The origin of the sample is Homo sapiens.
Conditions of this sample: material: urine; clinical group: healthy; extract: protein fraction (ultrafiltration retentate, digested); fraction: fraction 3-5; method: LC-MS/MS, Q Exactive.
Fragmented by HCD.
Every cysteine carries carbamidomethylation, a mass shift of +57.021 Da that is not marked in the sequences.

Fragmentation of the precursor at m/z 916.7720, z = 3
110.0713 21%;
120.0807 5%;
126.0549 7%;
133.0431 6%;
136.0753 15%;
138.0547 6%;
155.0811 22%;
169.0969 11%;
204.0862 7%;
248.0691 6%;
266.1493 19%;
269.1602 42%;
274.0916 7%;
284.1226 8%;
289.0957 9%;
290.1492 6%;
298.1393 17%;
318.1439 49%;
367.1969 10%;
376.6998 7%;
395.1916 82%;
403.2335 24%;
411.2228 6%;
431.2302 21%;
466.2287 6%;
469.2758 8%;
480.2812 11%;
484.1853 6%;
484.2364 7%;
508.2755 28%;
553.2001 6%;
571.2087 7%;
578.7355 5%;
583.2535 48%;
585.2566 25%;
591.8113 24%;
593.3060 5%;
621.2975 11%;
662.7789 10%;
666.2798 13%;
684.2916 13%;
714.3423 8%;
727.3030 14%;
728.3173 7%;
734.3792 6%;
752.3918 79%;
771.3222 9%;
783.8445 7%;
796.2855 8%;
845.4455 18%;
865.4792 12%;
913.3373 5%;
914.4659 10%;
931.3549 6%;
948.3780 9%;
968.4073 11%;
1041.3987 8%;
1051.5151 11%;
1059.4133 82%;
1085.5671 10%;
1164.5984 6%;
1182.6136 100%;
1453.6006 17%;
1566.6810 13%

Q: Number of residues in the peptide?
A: Residue count: 26.

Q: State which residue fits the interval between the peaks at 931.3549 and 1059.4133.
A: Between the peaks lies a gap of 128.0584, matching glutamine (Q), for which the residue mass is 128.0586.

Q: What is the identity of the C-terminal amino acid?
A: Leucine or isoleucine, i.e. L/I.

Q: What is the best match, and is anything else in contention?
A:
1) SDHGSSISCQPPAEIPGYLPADTVHL (prob. 99%)

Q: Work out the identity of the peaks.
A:
y11	1182.6136
b10	1059.4133
internal PPAE	395.1916
y7	752.3918
internal PGY	318.1439
y2	269.1602
internal PPAEI	508.2755
y11²⁺	591.8113
internal PG	155.0811
internal IPGY	431.2302
immonium H	110.0713
internal PPA	266.1493
y16²⁺	845.4455
internal PAE	298.1393
b14	1453.6006
immonium Y	136.0753
b14²⁺	727.3030
b7	684.2916
b15	1566.6810
b7-H2O	666.2798
y8	865.4792
internal PADTVH	621.2975
internal PA	169.0969
y10	1085.5671
b13²⁺	662.7789
b8	771.3222
internal CQ	289.0957
b10-H2O	1041.3987
internal PAD	284.1226
y4	469.2758
y7²⁺	376.6998
internal PADTV	484.2364
b6	571.2087
b15²⁺	783.8445
b9	931.3549
internal SC	248.0691
internal PAEI	411.2228
immonium C(cam)	133.0431
y11-H2O	1164.5984
y7-H2O	734.3792
b6-H2O	553.2001
b11²⁺	578.7355
b9-H2O	913.3373

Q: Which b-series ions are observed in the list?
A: b6, b7, b8, b9, b10, b11, b13, b14 and b15.

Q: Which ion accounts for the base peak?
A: The ion y11 gives the peak at m/z 1182.6136; it corresponds to the last 11 residues (PGYLPADTVHL), charge 1+.